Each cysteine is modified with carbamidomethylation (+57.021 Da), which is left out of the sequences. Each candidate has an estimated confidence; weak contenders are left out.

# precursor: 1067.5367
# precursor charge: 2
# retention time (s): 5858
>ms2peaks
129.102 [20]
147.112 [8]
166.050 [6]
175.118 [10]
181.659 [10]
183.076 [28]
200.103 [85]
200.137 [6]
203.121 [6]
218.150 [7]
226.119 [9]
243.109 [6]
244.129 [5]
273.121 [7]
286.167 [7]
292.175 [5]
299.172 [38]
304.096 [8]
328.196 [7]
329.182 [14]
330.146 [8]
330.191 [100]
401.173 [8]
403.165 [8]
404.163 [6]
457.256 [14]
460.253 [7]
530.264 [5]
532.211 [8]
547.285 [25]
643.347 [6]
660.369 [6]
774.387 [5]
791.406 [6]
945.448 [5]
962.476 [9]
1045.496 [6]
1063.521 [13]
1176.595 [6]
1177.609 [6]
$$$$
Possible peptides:
- AQVMGDLDKLTGNMISNQAK	99%
Monoisotopic mass: 2133.0558 Da
Share of listed intensity explained: 63%
Backbone bonds with an ion: 11 of 19
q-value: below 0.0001
Source protein: ESX-1 secretion-associated protein EspE (espE, P9WJD3)
Position in protein: 75-94
Organism: Mycobacterium tuberculosis
Assigned peaks:
mz,ion
129.102,y(1)-18
147.112,y(1)
183.076,b(2)-17
200.103,b(2)
218.150,y(2)
243.109,NQ internal
244.129,DK internal
273.121,TGN internal
299.172,b(3)
304.096,MGD internal
328.196,y(3)-18
329.182,y(3)-17
403.165,VMGD internal
404.163,TGNM internal
460.253,y(4)
530.264,y(5)-17
547.285,y(5)
643.347,y(6)-17
660.369,y(6)
774.387,y(7)-17
791.406,y(7)
945.448,y(9)-17
962.476,y(9)
1045.496,y(10)-18
1063.521,y(10)
1176.595,y(11)

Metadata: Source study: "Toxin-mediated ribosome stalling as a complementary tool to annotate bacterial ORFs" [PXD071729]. Derived from Mycobacterium tuberculosis H37Rv. enzyme=trypsin. Tandem mass spectra were obtained on Orbitrap Eclipse.